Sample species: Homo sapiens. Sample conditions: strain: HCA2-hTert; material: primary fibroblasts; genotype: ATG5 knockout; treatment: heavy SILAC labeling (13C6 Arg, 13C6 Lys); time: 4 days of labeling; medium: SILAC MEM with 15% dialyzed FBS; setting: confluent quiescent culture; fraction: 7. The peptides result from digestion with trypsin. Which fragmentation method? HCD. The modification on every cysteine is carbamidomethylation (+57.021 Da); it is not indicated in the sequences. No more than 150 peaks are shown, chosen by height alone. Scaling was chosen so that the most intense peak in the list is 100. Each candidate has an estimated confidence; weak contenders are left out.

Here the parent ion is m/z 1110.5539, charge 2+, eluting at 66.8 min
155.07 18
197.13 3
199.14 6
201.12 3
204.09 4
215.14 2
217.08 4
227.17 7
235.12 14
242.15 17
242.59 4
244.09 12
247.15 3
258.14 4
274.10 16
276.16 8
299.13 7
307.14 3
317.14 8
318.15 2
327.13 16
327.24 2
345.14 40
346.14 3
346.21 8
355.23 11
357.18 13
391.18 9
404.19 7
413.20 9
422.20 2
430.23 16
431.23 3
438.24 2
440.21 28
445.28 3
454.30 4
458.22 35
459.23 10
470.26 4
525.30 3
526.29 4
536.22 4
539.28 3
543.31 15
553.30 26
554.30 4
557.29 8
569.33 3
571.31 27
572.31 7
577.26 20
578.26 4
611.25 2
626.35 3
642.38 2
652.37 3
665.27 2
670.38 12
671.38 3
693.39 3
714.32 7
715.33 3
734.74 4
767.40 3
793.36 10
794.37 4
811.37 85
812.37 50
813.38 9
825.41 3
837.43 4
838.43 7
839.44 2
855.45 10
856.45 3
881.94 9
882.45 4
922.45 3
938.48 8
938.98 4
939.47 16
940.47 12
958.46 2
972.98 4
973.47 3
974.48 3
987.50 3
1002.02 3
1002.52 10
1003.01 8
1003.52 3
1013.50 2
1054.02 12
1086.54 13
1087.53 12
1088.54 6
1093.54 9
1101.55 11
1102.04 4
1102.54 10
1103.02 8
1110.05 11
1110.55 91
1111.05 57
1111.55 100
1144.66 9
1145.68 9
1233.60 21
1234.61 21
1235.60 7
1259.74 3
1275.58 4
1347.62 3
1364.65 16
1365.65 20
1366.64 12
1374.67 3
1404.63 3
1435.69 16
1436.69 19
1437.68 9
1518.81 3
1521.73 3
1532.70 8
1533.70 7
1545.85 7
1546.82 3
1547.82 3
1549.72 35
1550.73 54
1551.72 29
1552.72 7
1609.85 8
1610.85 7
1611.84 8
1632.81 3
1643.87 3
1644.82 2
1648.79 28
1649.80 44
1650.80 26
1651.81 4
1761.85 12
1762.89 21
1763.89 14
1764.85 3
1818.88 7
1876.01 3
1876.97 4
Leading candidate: TDGALLVNAMFFKPHWDEK isolated at M+1 (moderate, 70%); or TDGALLVN(deam)AMFFKPHWDEK (very weak, 20%)
Deamidation and a 13C precursor both add about 1 Da.
Protein: Serpin H1 (SERPINH1, P50454)
Observed mass: 2219.093 Da (M+1 peak)
Peak labels (top candidate):
b2: 217.08
int(LL): 227.17
int(PH): 235.12
int(GAL): 242.15
int(DGA): 244.09
y2-H2O: 258.14
b3: 274.10
y2: 276.16
a4: 317.14
a4 iso1: 318.15
b4-H2O: 327.13
b4: 345.14
b4 iso1: 346.14
int(GALL): 355.23
int(DGAL): 357.18
y3: 391.18
a5: 430.23
a5 iso1: 431.23
b5-H2O: 440.21
b5: 458.22
b5 iso1: 459.23
int(PHWD): 536.22
a6: 543.31
b6-H2O: 553.30
b6: 571.31
b6 iso1: 572.31
y4: 577.26
y4 iso1: 578.26
a7: 642.38
b7-H2O: 652.37
int(PHWDE): 665.27
b7: 670.38
b7 iso1: 671.38
y5: 714.32
b8-NH3: 767.40
y6-H2O: 793.36
y6: 811.37
y6 iso1: 812.37
y6 iso2: 813.38
b9-NH3: 838.43
b9: 855.45
b9 iso1: 856.45
y7-NH3: 922.45
y7: 939.47
y7 iso1: 940.47
y17(2+): 1002.02
y17(2+) iso1: 1002.52
y8: 1086.54
y8 iso1: 1087.53
y8 iso2: 1088.54
precursor(2+): 1110.05
precursor(2+) iso1: 1110.55
precursor(2+) iso2: 1111.05
precursor(2+) iso3: 1111.55
y9: 1233.60
y9 iso1: 1234.61
y10-NH3: 1347.62
y10: 1364.65
y10 iso1: 1365.65
y10 iso2: 1366.64
y11: 1435.69
y11 iso1: 1436.69
y12-NH3: 1532.70
y12-NH3 iso1: 1533.70
y12: 1549.72
y12 iso1: 1550.73
y12 iso2: 1551.72
y12 iso3: 1552.72
y13: 1648.79
y13 iso1: 1649.80
y13 iso2: 1650.80
y13 iso3: 1651.81